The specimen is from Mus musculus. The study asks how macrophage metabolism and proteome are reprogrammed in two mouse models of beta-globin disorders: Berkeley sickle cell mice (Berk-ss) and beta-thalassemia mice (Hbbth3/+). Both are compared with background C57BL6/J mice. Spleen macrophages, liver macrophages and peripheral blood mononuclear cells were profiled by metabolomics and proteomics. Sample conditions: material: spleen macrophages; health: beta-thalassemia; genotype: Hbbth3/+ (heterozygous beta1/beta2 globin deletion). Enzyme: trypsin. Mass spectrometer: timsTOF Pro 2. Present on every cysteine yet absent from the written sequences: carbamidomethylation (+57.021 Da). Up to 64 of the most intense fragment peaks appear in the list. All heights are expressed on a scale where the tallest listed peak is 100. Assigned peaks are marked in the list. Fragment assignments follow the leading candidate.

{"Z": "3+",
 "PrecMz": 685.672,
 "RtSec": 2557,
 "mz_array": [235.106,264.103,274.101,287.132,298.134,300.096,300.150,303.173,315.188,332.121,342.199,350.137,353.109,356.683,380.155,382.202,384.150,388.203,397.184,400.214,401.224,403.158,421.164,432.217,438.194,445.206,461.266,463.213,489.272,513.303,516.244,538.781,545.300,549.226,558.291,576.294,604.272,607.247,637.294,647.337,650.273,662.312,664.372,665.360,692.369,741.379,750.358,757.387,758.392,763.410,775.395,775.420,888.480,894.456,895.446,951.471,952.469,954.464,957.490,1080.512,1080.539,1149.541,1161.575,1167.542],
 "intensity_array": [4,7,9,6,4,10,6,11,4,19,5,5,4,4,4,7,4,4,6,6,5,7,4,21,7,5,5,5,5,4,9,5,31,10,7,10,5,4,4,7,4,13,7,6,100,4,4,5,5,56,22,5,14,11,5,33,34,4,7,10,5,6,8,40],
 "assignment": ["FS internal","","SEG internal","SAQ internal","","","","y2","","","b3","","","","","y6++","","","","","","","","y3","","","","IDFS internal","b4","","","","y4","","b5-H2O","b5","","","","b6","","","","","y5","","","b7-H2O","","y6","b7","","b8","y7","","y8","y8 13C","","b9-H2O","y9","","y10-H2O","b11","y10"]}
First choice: LIDFSAQISEGMAFIEQR
Match confidence: 99%
Also possible: nothing close
Formula: C91H143N23O29S
Bonds covered: 14 of 17
Protein's organism: Mus musculus
Measured neutral mass: 2053.994 Da